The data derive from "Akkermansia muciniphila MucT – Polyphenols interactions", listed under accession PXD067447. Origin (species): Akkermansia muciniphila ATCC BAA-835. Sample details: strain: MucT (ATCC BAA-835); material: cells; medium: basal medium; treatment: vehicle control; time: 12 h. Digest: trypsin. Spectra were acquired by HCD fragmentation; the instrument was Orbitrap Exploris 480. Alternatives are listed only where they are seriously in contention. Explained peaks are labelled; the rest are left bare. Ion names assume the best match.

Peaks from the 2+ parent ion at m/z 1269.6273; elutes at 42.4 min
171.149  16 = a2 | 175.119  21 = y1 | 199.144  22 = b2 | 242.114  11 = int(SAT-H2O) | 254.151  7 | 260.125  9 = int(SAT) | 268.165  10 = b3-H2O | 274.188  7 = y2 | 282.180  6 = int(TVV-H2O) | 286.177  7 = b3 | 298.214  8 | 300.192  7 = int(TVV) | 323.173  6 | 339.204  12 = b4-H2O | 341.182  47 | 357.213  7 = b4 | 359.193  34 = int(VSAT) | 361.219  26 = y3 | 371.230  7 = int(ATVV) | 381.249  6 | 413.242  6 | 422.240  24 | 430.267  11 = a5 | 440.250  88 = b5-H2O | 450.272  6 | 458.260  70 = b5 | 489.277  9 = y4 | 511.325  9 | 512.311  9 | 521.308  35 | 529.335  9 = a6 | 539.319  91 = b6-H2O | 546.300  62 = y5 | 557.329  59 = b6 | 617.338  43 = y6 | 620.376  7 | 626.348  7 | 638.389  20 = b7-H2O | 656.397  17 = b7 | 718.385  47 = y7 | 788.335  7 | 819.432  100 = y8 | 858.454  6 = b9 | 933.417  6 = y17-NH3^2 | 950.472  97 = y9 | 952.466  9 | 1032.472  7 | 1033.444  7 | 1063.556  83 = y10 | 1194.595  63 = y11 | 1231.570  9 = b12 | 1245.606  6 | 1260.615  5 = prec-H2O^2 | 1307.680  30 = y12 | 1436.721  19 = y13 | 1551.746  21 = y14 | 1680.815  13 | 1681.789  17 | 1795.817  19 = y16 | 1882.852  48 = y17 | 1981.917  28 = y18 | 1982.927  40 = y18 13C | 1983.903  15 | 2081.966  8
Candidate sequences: {"VVSATVVSDEDELMLMTTAGQSVR": 0.99}
Formula: C105H180N28O40S2
Matched intensity: 83%
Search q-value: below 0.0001